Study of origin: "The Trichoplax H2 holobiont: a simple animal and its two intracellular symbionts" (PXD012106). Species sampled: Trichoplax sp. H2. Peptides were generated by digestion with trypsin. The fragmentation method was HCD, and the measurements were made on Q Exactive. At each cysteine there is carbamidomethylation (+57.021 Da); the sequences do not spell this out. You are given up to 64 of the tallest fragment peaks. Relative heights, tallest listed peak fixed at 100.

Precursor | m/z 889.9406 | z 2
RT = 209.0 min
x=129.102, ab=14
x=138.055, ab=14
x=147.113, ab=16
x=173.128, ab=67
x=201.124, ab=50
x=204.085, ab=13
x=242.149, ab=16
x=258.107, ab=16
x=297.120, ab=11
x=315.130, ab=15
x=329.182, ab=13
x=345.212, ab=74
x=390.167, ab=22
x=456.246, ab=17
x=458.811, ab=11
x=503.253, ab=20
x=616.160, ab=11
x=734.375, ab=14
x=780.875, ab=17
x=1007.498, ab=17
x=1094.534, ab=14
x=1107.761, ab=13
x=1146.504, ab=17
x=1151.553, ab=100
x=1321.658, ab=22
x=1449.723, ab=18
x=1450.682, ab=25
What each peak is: y1 147.113, y3 345.212, y8 1007.498, y9 1094.534, y10 1151.553, y12 1321.658, b2 201.124, b3 329.182, y1-H2O 129.102, y4-NH3 456.246, y14-H2O++ 780.875, a2 173.128, LQ internal 242.149, QE internal 258.107, QEG-H2O internal 297.120, QEG internal 315.130
Rank 1: SLQEGLGSCLFNQPTK
ID confidence: 99%
PTMs: only the fixed ones | Molecular formula: C76H123N21O26S | Error: -0.1 ppm | Share of listed intensity explained: 73% | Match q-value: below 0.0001 | Neutral mass: 1777.867 Da | Stretches of unproven order: S1-L2, G5-L6, C9-Q13, P14-T15